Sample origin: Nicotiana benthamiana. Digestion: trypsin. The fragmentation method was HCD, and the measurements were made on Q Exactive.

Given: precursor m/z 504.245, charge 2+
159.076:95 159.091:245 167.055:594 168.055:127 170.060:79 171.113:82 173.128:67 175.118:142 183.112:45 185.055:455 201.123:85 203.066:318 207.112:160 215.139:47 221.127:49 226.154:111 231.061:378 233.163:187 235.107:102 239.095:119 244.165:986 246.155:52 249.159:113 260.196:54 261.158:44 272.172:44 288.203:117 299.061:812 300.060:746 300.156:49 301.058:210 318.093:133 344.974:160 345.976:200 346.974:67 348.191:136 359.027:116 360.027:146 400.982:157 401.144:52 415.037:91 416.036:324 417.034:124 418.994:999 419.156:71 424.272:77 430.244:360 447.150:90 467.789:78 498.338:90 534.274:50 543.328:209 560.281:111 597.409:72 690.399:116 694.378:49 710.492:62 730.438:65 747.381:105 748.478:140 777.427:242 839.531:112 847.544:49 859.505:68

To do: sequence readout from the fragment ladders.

The neutral mass is 1006.475 Da for the 2+ precursor at m/z 504.245.

y series, reading in from the C-terminus, initial value water plus a proton (19.018):
y2 244.165: +225.147 = perhaps K + P (order unknown)
y3 430.244: +186.079 = W
y4 543.328: +113.084 = L/I
y5 690.399: +147.071 = F
y6 777.427: +87.028 = S
From the final y ion to the full peptide (MH+): 230.06 = tentatively D + D

b ions, from the N-terminus, starting at a proton (1.007):
b2 231.061: +230.054 = tentatively D + D
b3 318.093: +87.032 = S

Putting the steps together: [230.054]SFLW[225.147]. This is not a full sequence. Any L could be I.

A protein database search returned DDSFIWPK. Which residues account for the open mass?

- DD: calculated 230.054, observed 230.054
- PK: calculated 225.148, observed 225.147
The peptide's calculated mass is 1006.476 Da.

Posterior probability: 0.99
Annotation:
y(2) 244.165
y(3) 430.244
y(4) 543.328
y(5) 690.399
y(6) 777.427
b(2) 231.061
b(3) 318.093
y(2)-H2O 226.154
b(4)-H2O 447.150
a(2) 203.066
int. SFI 348.191
imm. W 159.091